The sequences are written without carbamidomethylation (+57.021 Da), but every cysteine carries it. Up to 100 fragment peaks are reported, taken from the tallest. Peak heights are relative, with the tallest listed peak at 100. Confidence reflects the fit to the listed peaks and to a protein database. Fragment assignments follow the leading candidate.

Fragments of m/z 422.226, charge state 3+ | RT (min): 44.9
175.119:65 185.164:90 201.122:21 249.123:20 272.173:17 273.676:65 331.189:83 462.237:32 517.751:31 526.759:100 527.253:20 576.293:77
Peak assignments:
m/z 175.119: y_1
m/z 273.676: y_4++
m/z 331.189: y_5++
m/z 462.237: y_7++
m/z 526.759: y_8++
m/z 576.293: y_9++
m/z 517.751: y_8-H2O++
m/z 185.164: a_2
Possible sequences:
- IVEFDDKSRR: fairly high, 85%
Modifications: none; Calculated mass: 1263.6571 Da; Order not fixed by the main ion series: F4-D5, K7-R9

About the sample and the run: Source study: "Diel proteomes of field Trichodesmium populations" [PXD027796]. Recorded for this sample: organism: Trichodesmium; material: colonies of mixed morphology; setting: open ocean surface, subtropical Atlantic; extract: SDS protein extract, tryptic digest. Digestion enzyme: trypsin. The instrument in this experiment was Q Exactive HF.